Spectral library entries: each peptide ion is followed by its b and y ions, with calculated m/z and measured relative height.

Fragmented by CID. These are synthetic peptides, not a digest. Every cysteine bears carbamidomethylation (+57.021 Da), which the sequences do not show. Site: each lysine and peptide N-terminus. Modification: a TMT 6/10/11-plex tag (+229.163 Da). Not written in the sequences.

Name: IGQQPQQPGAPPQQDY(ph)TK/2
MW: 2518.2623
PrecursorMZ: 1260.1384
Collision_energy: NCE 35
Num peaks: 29
376.276 3 y1+
400.276 1 b2+
477.323 1 y2+
528.334 7 b3+
656.393 33 b4+
720.353 13 y3+
753.446 1 b5+
755.861 2 y11++
835.380 6 y4+
881.504 12 b6+
932.446 2 y14++
963.439 1 y5+
1009.563 72 b7+
1089.015 3 y17++
1091.497 1 y6+
1106.616 2 b8+
1163.637 11 b9+
1188.550 29 y7+
1234.674 100 b10+
1285.603 83 y8+
1331.727 7 b11+
1356.640 5 y9+
1413.661 10 y10+
1510.714 55 y11+
1556.838 4 b13+
1684.897 4 b14+
1766.831 3 y13+
1799.924 10 b15+
1863.884 15 y14+

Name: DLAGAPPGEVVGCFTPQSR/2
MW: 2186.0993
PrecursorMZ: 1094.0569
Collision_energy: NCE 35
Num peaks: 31
345.197 14 b1+
458.281 13 b2+
487.262 6 y4+
529.318 19 b3+
586.340 45 b4+
588.310 3 y5+
657.377 80 b5+
717.346 3 y13++
735.378 3 y6+
754.430 4 b6+
765.872 20 y14++
865.420 2 y17++
895.409 2 y7+
908.504 2 b8+
952.431 15 y8+
1037.547 6 b9+
1051.499 8 y9+
1136.615 4 b10+
1150.567 9 y10+
1235.683 10 b11+
1292.705 2 b12+
1336.631 9 y12+
1433.684 13 y13+
1452.735 2 b13+
1530.737 100 y14+
1599.804 4 b14+
1601.774 5 y15+
1658.796 11 y16+
1700.852 5 b15+
1729.833 8 y17+
1842.917 5 y18+

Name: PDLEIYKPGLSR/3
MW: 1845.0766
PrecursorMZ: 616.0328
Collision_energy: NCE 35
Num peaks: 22
432.257 1 y4+
442.250 50 b2+
443.787 14 y6++
525.319 8 y7++
529.309 28 y5+
555.334 6 b3+
581.861 27 y8++
646.382 8 y9++
659.395 71 b7++
684.377 21 b4+
702.924 100 y10++
707.921 1 b8++
736.432 6 b9++
760.438 5 y11++
792.974 5 b10++
797.461 7 b5+
836.490 21 b11++
886.567 3 y6+
960.524 4 b6+
1049.630 5 y7+
1162.715 3 y8+
1291.757 1 y9+

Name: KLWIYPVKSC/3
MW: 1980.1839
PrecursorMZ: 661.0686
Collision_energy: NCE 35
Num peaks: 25
266.081 2 y2+
294.218 7 b1++
350.760 19 b2++
410.233 10 y5++
443.799 97 b3++
491.765 9 y6++
500.341 100 b4++
581.873 61 b5++
587.428 5 b1+
623.338 17 y3+
630.399 9 b6++
641.347 4 y8++
679.934 6 b7++
700.512 5 b2+
722.407 8 y4+
819.460 92 y5+
858.563 4 b8++
886.591 7 b3+
902.079 2 b9++
982.523 35 y6+
999.676 13 b4+
1095.607 9 y7+
1162.739 9 b5+
1281.686 3 y8+
1394.770 1 y9+

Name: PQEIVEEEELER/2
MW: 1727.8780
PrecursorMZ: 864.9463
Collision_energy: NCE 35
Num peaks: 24
304.162 3 y2+
417.246 34 y3+
455.282 25 b2+
516.746 1 y8++
546.288 43 y4+
573.288 1 y9++
584.324 100 b3+
637.809 5 y10++
675.331 70 y5+
697.408 79 b4+
701.838 2 y11++
796.477 97 b5+
804.373 60 y6+
925.519 92 b6+
933.416 31 y7+
1032.484 65 y8+
1054.562 77 b7+
1145.568 77 y9+
1183.604 68 b8+
1274.611 23 y10+
1312.647 74 b9+
1402.670 7 y11+
1425.731 25 b10+
1554.774 59 b11+